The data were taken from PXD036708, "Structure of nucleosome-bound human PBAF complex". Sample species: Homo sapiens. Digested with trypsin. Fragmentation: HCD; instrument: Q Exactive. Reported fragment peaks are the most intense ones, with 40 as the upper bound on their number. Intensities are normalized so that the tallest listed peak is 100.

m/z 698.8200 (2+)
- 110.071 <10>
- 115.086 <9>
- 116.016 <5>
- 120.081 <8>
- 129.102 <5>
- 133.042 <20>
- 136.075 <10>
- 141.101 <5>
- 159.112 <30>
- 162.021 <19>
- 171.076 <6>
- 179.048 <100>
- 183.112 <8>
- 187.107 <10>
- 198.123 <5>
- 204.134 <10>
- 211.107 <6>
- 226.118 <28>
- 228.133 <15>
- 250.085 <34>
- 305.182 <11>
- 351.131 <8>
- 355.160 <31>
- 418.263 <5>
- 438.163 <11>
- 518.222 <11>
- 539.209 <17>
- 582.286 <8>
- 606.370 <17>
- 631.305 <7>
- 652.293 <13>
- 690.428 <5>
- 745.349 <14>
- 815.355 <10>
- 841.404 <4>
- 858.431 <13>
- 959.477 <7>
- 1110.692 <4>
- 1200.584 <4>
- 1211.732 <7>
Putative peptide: LNPQEYLTSTAC(+57.02) (prob. 0.99)
Theoretical neutral mass: 1395.6340 Da; Error: -6.1 ppm; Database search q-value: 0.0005; Termini: one end was not made by the enzyme
Peaks accounted for: 179.048 = y1 | 250.085 = y2 | 351.131 = y3 | 438.163 = y4 | 539.209 = y5 | 652.293 = y6 | 815.355 = y7 | 228.133 = b2 | 582.286 = b5 | 745.349 = b6 | 858.431 = b7 | 959.477 = b8 | 211.107 = b2-NH3 | 841.404 = b7-NH3 | 1200.584 = b11-H2O | 198.123 = internal PQ-CO | 226.118 = internal PQ | 355.160 = internal PQE | 518.222 = internal PQEY | 631.305 = internal PQEYL | 133.042 = C(cam) immonium | 136.075 = Y immonium